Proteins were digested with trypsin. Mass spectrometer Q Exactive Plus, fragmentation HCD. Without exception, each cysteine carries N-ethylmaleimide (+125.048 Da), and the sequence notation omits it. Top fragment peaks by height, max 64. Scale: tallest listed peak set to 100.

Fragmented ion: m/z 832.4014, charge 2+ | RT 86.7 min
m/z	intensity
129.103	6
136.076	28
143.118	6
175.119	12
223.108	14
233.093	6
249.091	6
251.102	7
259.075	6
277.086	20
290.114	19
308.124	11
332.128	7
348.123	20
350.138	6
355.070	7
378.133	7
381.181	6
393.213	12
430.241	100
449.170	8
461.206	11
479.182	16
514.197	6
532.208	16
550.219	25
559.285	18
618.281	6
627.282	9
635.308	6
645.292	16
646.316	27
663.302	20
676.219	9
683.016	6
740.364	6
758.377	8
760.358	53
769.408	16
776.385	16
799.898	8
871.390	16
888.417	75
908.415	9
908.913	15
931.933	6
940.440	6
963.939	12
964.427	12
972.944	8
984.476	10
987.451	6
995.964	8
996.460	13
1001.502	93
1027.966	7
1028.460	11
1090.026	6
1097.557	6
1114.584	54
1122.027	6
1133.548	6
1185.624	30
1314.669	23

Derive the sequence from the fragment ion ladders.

The neutral mass of the precursor (m/z 832.4014, 2+) is 1662.788 Da.

y series (read from the C-terminus; start 19.018, water plus a proton):
y1 175.119: +156.101 = R
y? 430.241: +255.122 = a stretch of undetermined residues
y? 559.285: +129.044 = E
y? 646.316: +87.031 = S
y? 760.358: +114.042 = N
y? 888.417: +128.059 = Q
y? 1001.502: +113.085 = L/I
y? 1114.584: +113.082 = L/I
y? 1185.624: +71.040 = A
y? 1314.669: +129.045 = E
Intact peptide (MH+) less the final y ion: 349.13 = tentatively W + Y, order unknown

In the b series, reading runs from the N-terminus and begins at a proton (1.007):
b? 350.138: +349.131 = tentatively W + Y, order unknown
b? 479.182: +129.044 = E
b? 550.219: +71.037 = A
b? 663.302: +113.083 = L/I
b? 776.385: +113.083 = L/I

So far the sequence reads [349.131]EALLQNSE[255.122]R, with masses in place of the unread parts. Any L could be I.

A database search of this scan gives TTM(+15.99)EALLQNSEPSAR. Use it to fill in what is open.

TTM(+15.99) weighs 349.131, for the gap of 349.131.
PSA weighs 255.122, for the gap of 255.122.
Whole peptide: calculated 1662.788 Da, measured 1662.788.

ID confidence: 0.99
Assigned peaks: 175.12: y1; 430.24: y4; 559.29: y5; 646.32: y6; 760.36: y7; 888.42: y8; 1001.50: y9; 1114.58: y10; 1185.62: y11; 1314.67: y12; 350.14: b3; 479.18: b4; 550.22: b5; 663.30: b6; 776.39: b7; 871.39: y8-NH3; 984.48: y9-NH3; 1097.56: y10-NH3; 332.13: b3-H2O; 532.21: b5-H2O; 645.29: b6-H2O; 758.38: b7-H2O; 635.31: a6; 249.09: int TM(+15.99); 259.08: int M(+15.99)E-H2O; 277.09: int M(+15.99)E; 348.12: int M(+15.99)EA; 378.13: int TM(+15.99)E; 449.17: int TM(+15.99)EA; 461.21: int M(+15.99)EAL